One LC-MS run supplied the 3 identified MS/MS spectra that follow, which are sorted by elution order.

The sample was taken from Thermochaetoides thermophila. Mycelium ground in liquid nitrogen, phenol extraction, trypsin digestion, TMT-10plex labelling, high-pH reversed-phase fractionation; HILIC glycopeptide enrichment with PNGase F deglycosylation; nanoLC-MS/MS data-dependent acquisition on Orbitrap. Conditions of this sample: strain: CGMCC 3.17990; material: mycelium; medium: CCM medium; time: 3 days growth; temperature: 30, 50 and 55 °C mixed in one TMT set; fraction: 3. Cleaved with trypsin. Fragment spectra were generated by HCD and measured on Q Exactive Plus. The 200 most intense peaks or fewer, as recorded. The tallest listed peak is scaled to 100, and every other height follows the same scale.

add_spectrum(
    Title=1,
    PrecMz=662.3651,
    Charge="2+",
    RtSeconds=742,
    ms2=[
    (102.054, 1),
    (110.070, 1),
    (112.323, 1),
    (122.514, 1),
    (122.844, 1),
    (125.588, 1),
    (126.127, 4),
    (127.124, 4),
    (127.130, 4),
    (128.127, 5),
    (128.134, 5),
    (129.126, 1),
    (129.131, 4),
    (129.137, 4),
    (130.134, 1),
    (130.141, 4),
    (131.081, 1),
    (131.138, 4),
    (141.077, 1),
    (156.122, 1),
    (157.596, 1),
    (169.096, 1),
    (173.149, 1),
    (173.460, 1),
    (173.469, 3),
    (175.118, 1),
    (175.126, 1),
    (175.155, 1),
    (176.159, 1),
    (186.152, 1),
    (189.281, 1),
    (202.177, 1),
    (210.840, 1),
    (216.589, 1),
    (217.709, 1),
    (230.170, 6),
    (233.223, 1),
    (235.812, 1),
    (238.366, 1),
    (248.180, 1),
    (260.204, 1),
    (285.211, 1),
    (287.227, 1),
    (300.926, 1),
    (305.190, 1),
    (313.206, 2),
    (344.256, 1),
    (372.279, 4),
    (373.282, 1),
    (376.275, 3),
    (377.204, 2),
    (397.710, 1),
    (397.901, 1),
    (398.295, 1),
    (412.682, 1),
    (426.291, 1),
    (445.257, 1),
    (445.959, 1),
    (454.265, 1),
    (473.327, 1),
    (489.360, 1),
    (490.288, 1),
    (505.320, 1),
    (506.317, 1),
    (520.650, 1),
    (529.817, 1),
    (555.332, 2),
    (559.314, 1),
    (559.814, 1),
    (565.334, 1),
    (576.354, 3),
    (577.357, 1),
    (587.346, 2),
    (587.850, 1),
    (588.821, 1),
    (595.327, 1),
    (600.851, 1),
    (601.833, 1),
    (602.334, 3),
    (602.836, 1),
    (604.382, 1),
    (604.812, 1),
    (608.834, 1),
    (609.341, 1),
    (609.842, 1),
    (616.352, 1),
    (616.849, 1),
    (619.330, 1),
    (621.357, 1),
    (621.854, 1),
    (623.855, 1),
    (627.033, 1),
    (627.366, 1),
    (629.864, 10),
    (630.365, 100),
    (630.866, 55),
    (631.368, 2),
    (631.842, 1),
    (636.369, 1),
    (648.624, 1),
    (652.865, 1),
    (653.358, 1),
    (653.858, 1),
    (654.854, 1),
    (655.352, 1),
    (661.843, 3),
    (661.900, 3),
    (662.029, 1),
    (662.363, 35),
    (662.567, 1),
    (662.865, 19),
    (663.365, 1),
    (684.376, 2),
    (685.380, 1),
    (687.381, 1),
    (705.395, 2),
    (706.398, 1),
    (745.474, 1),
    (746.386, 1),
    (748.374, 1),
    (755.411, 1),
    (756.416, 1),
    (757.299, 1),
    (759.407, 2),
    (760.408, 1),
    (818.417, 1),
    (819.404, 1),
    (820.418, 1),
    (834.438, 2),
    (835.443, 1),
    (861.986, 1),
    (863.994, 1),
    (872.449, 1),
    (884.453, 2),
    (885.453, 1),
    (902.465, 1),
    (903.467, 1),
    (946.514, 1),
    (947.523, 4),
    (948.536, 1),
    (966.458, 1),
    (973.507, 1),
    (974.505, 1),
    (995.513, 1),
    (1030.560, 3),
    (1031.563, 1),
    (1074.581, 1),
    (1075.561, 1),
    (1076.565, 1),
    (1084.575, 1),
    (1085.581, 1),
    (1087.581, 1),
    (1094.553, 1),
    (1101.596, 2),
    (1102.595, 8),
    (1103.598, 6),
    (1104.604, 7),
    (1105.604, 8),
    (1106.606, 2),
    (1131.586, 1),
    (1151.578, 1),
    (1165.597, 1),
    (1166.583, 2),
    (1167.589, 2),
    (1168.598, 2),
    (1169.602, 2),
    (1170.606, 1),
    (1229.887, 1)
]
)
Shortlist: {"(+229.16)-M(+15.99)IEEAEK(+229.16)": "probable"}
Calculated mass: 1322.7157 Da; Precursor error: -0.1 ppm; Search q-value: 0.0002; Source protein: Cystathionine beta-synthase (CTHT_0022050, G0S402); Neutral mass: 1322.716 Da
Fragment matches: precursor-64^2+ at 630.37, precursor-64^2+ iso1 at 630.87, precursor^2+ at 662.36, precursor^2+ iso1 at 662.87, whole tag at 230.17, tag reporter at 128.13, tag reporter at 128.13, tag reporter at 127.13, tag reporter at 129.13, tag reporter at 130.14, tag reporter at 131.14, tag reporter at 126.13, tag reporter at 129.14, tag reporter at 127.12, y6 at 947.52, y1 at 376.28, y3 at 576.35, precursor-64^2+ iso2 at 631.37, y5 at 834.44, b6-64 at 884.45, b4-64 at 684.38, b3-64 at 555.33, y4 at 705.40, b1 at 377.20, precursor-18^2+ at 653.36, y2 at 505.32, y5 iso1 at 835.44, precursor-18^2+ iso1 at 653.86, b5-64 at 755.41, b2-64 at 426.29, y4 iso1 at 706.40, precursor^2+ iso2 at 663.37, b4 at 748.37, b6-64 iso1 at 885.45, y3 iso1 at 577.36, b2 at 490.29, b3 at 619.33, tag reporter at 130.13, b5-64 iso1 at 756.42, b4-64 iso1 at 685.38, b5 at 819.40, y4-18 at 687.38, tag reporter at 129.13, immonium E at 102.05

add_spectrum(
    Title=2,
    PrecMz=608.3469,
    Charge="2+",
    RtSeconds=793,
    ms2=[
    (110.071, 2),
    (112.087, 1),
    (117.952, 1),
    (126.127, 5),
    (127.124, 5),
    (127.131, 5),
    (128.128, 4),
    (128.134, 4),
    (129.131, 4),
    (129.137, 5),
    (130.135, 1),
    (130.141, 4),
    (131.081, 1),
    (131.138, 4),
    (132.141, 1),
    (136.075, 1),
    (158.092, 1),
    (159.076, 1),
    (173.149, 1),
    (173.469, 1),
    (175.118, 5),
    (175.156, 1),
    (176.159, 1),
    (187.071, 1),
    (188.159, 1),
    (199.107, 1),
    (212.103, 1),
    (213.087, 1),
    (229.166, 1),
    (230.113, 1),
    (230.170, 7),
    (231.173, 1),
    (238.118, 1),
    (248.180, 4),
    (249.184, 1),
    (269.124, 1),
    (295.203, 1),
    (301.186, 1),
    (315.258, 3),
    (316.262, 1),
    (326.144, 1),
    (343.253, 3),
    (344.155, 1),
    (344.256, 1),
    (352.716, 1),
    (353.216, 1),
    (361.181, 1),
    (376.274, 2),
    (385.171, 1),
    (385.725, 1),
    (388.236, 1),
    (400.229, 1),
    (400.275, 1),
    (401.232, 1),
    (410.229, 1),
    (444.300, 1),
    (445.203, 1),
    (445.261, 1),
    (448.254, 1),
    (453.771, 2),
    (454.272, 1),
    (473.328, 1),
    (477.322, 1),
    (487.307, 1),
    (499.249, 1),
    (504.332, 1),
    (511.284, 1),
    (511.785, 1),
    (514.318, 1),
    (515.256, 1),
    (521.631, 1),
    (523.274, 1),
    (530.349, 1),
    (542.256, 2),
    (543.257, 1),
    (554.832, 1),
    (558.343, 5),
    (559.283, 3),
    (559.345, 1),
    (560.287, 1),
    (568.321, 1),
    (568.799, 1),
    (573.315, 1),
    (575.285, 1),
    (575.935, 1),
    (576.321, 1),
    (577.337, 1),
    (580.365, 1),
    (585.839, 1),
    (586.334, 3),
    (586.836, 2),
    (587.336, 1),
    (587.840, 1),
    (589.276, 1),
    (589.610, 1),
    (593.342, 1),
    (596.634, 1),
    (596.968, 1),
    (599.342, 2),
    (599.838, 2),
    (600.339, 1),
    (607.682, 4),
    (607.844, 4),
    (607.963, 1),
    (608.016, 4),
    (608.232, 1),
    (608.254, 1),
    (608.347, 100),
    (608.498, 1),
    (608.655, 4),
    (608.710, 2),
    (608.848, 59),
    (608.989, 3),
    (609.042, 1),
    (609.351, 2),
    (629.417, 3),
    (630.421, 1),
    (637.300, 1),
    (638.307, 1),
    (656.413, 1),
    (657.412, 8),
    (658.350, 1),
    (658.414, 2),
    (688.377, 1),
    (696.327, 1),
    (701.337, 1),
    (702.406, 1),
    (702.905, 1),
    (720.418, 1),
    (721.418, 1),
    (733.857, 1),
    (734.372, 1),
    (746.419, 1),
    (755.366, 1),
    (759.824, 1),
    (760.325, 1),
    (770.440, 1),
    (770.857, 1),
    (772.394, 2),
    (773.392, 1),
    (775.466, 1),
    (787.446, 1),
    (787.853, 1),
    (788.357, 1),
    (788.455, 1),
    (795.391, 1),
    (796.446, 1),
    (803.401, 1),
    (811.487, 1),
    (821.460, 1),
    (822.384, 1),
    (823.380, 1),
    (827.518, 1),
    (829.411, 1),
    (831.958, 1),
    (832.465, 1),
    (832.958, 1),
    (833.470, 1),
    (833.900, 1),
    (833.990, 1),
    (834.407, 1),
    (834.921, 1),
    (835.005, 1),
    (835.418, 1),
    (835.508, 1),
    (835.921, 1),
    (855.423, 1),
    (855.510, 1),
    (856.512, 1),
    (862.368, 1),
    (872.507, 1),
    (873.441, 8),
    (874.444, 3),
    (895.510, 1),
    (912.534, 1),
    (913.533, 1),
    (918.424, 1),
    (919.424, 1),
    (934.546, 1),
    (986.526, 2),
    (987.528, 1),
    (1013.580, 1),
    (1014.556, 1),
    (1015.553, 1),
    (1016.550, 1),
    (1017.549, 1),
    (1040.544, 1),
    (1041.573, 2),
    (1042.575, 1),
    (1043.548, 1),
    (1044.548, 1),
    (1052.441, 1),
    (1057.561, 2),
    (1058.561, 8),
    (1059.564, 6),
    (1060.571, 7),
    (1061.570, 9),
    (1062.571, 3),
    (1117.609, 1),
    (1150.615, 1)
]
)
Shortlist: {"(+229.16)-ITNVPTGER": "confident"}
Calculated mass: 1214.6822 Da; Precursor error: -2.4 ppm; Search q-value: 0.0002; Source protein: chitin synthase (CTHT_0030070, G0S3N9); Neutral mass: 1214.679 Da
Fragment matches: precursor^2+ at 608.35, b4 at 657.41, y8 at 873.44, whole tag at 230.17, tag reporter at 127.13, y1 at 175.12, tag reporter at 127.12, tag reporter at 129.14, tag reporter at 126.13, b3 at 558.34, tag reporter at 129.13, tag reporter at 128.13, tag reporter at 131.14, tag reporter at 128.13, tag reporter at 130.14, b1 at 343.25, y8 iso1 at 874.44, a4 at 629.42, y5 at 559.28, a1 at 315.26, y5-17 at 542.26, precursor-17^2+ at 599.84, b8 at 1041.57, b4 iso1 at 658.41, precursor-18^2+ at 599.34, y7 at 772.39, b6 at 855.51, b2 at 444.30, b8 iso1 at 1042.58, y1-17 at 158.09, y3-17 at 344.16, b3 iso1 at 559.35, precursor-17^2+ iso1 at 600.34, y6 at 658.35, b7 at 912.53, a8 at 1013.58, a4 iso1 at 630.42, y5-17 iso1 at 543.26, int(PTGE) at 385.17, y7 iso1 at 773.39, immonium R-17 at 112.09, y5 iso1 at 560.29, y7-17 at 755.37, whole tag iso1 at 231.17, tag reporter at 130.14, b1 iso1 at 344.26, b6 iso1 at 856.51, b7 iso1 at 913.53, a6 at 827.52, a3 at 530.35, a1 iso1 at 316.26, y3 at 361.18, y4-17 at 445.20, b7-17 at 895.51, tag reporter iso1 at 132.14, y8-18 at 855.42

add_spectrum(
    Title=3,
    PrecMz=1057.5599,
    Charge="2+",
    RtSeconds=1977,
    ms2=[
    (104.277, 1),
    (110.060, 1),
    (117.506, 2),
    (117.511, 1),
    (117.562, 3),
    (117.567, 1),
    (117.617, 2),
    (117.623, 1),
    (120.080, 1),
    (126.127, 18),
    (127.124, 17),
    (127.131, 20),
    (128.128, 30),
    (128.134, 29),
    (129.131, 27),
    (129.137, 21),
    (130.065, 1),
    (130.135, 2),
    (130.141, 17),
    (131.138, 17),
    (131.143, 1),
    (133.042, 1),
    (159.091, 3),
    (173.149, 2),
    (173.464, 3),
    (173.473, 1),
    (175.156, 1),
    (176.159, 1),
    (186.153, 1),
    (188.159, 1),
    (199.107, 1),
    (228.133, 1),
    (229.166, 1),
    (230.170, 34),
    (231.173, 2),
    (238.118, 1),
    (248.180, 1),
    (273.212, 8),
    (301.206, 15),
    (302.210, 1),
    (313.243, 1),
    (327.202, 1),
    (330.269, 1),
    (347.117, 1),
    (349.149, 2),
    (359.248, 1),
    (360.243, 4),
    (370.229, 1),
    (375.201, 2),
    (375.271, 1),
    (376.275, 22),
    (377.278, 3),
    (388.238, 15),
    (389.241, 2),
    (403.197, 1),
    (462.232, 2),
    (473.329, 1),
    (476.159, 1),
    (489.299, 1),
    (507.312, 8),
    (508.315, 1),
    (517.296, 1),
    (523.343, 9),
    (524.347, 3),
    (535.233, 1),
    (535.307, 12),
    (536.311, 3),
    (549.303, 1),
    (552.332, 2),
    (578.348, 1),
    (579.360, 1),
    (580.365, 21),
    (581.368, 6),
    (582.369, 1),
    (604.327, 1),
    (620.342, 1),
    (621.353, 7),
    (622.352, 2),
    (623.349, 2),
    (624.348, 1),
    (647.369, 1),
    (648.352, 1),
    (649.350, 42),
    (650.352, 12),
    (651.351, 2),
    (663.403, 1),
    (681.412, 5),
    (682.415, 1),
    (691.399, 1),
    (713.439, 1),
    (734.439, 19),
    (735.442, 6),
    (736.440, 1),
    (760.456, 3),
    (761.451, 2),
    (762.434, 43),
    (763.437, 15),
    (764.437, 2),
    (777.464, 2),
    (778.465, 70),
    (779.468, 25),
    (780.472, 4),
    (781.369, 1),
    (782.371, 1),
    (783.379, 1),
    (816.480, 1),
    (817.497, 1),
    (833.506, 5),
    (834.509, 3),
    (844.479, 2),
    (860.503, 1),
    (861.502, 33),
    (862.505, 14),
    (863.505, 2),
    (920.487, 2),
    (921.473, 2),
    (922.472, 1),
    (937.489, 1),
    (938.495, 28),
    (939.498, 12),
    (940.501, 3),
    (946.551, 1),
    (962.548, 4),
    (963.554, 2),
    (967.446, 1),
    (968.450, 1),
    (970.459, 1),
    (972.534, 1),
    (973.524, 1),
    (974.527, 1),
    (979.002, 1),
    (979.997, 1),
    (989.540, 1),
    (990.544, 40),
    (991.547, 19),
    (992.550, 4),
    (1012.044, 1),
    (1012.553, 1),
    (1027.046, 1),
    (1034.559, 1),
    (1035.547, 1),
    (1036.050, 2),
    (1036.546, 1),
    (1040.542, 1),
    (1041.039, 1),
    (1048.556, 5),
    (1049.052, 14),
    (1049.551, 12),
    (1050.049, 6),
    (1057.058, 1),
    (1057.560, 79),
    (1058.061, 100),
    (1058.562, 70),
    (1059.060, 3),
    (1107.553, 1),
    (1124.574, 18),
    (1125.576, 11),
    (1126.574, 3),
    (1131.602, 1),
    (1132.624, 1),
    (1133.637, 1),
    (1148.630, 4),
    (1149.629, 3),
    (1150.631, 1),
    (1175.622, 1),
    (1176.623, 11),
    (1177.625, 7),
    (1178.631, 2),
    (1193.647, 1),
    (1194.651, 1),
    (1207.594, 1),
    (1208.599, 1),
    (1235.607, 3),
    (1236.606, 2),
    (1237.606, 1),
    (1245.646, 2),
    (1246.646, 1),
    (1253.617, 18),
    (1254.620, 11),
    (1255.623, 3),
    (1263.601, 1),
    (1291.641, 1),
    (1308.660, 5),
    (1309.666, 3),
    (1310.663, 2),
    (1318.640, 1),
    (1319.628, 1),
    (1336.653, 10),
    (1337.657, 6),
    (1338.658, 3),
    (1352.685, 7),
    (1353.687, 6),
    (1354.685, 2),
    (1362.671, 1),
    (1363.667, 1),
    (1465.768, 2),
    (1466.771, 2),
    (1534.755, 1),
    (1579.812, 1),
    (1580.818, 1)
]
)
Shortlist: {"(+229.16)-ASFNLVEWC(+57.02)PTGFK(+229.16)": "confident"}
Calculated mass: 2113.1072 Da; Precursor error: -0.9 ppm; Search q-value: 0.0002; Source protein: Tubulin alpha chain (CTHT_0073290, G0SHT4); Neutral mass: 2113.105 Da
Fragment matches: precursor^2+ iso1 at 1058.06, precursor^2+ at 1057.56, precursor^2+ iso2 at 1058.56, y5 at 778.47, b5 at 762.43, b4 at 649.35, b7 at 990.54, whole tag at 230.17, b6 at 861.50, tag reporter at 128.13, tag reporter at 128.13, y6 at 938.50, tag reporter at 129.13, y5 iso1 at 779.47, y1 at 376.28, y3 at 580.37, tag reporter at 129.14, tag reporter at 127.13, b7 iso1 at 991.55, a5 at 734.44, tag reporter at 126.13, y7 at 1124.57, y8 at 1253.62, tag reporter at 131.14, tag reporter at 130.14, tag reporter at 127.12, b5 iso1 at 763.44, b1 at 301.21, b2 at 388.24, precursor-17^2+ at 1049.05, b6 iso1 at 862.51, b4 iso1 at 650.35, b3 at 535.31, y6 iso1 at 939.50, precursor-17^2+ iso1 at 1049.55, y7 iso1 at 1125.58, y8 iso1 at 1254.62, b8 at 1176.62, b9 at 1336.65, y2 at 523.34, a3 at 507.31, a1 at 273.21, y9 at 1352.69, b8 iso1 at 1177.63, a4 at 621.35, precursor-17^2+ iso2 at 1050.05, b9 iso1 at 1337.66, y9 iso1 at 1353.69, y3 iso1 at 581.37, a5 iso1 at 735.44, precursor-18^2+ at 1048.56, a6 at 833.51, a9 at 1308.66, y4 at 681.41, a7 at 962.55, b7 iso2 at 992.55, a8 at 1148.63, a2 at 360.24, y5 iso2 at 780.47, precursor^2+ iso3 at 1059.06, y8 iso2 at 1255.62, y8-18 at 1235.61, y1 iso1 at 377.28, y7 iso2 at 1126.57, y6 iso2 at 940.50, y5-18 at 760.46, a9 iso1 at 1309.67, immonium W at 159.09, b3 iso1 at 536.31, b9 iso2 at 1338.66, y2 iso1 at 524.35, a6 iso1 at 834.51, a8 iso1 at 1149.63, y8-18 iso1 at 1236.61, b2 iso1 at 389.24, tag reporter at 130.14, a4 iso1 at 622.35, y9 iso2 at 1354.69, b5 iso2 at 764.44, b6 iso2 at 863.51, a7 iso1 at 963.55, whole tag iso1 at 231.17, b8 iso2 at 1178.63, b4 iso2 at 651.35, int(FNL) at 375.20, y10 at 1465.77, y10 iso1 at 1466.77, int(SFNL) at 462.23, a9 iso2 at 1310.66, int(SFN) at 349.15, b6-17 at 844.48, y6-18 at 920.49, y6-17 at 921.47, y4 iso1 at 682.42, b7-17 at 973.52, b1 iso1 at 302.21, b3-18 at 517.30, a3 iso1 at 508.32, y4-18 at 663.40, b7-18 at 972.53, immonium C(cam) at 133.04, y11 at 1579.81, a5 iso2 at 736.44, immonium F at 120.08, y7-17 at 1107.55, b9-17 at 1319.63, b2-18 at 370.23, int(WC(+57.02)) at 347.12, int(PTGF) at 403.20, y6-17 iso1 at 922.47, tag reporter at 131.14, b9-18 at 1318.64, y8-18 iso2 at 1237.61, a8 iso2 at 1150.63, b7-17 iso1 at 974.53, y11 iso1 at 1580.82, b11 at 1534.76, int(NL) at 228.13, y3 iso2 at 582.37, int(PT) at 199.11, int(EWC(+57.02)) at 476.16, int(NLV) at 327.20, y1-17 at 359.25